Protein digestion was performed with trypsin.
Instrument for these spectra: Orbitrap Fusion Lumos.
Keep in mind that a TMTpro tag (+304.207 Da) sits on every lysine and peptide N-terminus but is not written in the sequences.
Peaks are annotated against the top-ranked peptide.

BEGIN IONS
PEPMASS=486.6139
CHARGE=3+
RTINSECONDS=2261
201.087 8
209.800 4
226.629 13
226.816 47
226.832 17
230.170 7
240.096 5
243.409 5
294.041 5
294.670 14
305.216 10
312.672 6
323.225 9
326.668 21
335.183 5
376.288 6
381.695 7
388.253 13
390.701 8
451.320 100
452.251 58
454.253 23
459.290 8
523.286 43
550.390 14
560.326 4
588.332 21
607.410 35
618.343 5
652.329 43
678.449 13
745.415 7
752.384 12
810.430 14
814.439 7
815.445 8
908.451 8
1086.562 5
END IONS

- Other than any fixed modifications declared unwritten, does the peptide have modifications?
  Yes, the following: oxidation on M1.

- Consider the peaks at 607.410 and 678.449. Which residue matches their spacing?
  Delta = 71.039; match: alanine (A) (residue mass 71.037).

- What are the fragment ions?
  451.320 y_1; 550.390 y_2; 607.410 y_3; 678.449 y_4; 452.251 b_1; 523.286 b_2; 652.329 b_3; 908.451 b_6; 459.290 b_2-CH4SO; 588.332 b_3-CH4SO; 201.087 int(AE); 305.216 tag ion

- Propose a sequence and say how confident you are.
  M[Oxidation]AEQAGVK
Estimated confidence: 99%

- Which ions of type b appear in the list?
  b1, b2, b3 and b6.

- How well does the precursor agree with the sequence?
  The mass error is -0.4 ppm, as the calculated m/z is 486.6141.